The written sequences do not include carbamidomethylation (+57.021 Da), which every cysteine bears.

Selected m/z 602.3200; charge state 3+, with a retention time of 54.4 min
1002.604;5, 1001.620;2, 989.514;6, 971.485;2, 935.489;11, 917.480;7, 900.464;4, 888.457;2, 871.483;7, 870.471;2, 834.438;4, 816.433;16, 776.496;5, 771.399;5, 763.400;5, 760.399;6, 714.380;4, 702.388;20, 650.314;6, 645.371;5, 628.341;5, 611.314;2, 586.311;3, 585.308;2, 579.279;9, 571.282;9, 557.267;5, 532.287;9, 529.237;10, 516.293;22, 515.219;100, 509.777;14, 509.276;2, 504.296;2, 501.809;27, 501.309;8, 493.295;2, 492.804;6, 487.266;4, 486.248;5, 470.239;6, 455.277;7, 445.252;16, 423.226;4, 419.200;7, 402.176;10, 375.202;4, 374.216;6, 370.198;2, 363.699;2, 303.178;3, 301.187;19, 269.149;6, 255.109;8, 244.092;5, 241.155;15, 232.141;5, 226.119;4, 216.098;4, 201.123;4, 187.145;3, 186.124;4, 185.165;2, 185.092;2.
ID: RN(deam)FILDQTNVSAAAQR, 99%
Modified residues: deamidation on N2 | Elemental formula: C76H125N25O26 | Explained intensity: 31% | Protein match: Heterogeneous nuclear ribonucleoprotein U (HNRNPU, Q00839) | Protein positions: 575-590 | Precursor neutral mass: 1803.938 Da | Order not fixed by the main ion series: R1-F3, V10-S11, Q15-R16
Peak labels: b2-NH3 at 255.109 | y2 at 303.178 | y3 at 374.216 | b3-NH3 at 402.176 | b3 at 419.200 | y4 at 445.252 | b8-H2O++ at 486.248 | a4 at 504.296 | y5 at 516.293 | b4 at 532.287 | y6-H2O at 585.308 | b5-NH3 at 628.341 | b5 at 645.371 | y7 at 702.388 | b6 at 760.399 | y8 at 816.433 | b7 at 888.457 | y9 at 917.480 | b8-H2O at 971.485 | b8 at 989.514

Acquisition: The sample is from Homo sapiens. Sample details: material: exosomes (extracellular vesicles) from AML blasts; clinical group: acute myeloid leukemia; method: LC-MS/MS, Q Exactive. Digestion was done with trypsin. Peptide fragmentation: HCD.